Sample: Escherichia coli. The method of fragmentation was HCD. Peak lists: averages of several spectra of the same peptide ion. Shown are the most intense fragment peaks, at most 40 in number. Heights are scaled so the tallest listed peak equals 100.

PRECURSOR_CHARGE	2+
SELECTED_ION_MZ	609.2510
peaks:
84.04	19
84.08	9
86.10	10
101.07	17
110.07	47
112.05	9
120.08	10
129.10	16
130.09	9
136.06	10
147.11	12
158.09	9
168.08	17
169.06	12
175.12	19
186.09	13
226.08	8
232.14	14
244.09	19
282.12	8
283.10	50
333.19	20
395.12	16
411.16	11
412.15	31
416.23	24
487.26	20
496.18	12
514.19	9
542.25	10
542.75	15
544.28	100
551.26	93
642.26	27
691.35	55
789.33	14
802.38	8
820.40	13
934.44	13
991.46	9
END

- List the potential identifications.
  1. QGNEFGAT(ph)TGR, 0.95

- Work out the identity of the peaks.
  84.04 imm. E-H2O, 101.07 a1, 120.08 imm. F, 158.09 a2, 168.08 b2-H2O, 169.06 b2-NH3, 175.12 y1, 186.09 b2, 226.08 internal NE-H2O, 232.14 y2, 244.09 internal NE, 282.12 b3-H2O, 283.10 b3-NH3, 333.19 y3, 411.16 b4-H2O, 412.15 b4-NH3, 416.23 y4-H3PO4, 487.26 y5-H3PO4, 544.28 y6-H3PO4, 642.26 y6, 691.35 y7-H3PO4, 789.33 y7, 820.40 y8-H3PO4, 934.44 y9-H3PO4, 991.46 y10-H3PO4

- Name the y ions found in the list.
  y1, y2, y3, y6 and y7.

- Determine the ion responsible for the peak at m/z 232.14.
  Peak at m/z 232.14, assigned y2: the last 2 residues (GR), charge 1+.

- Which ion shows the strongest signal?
  m/z 544.28 represents y6-H3PO4, namely the last 6 residues (GATTGR), charge 1+ after loss of phosphoric acid.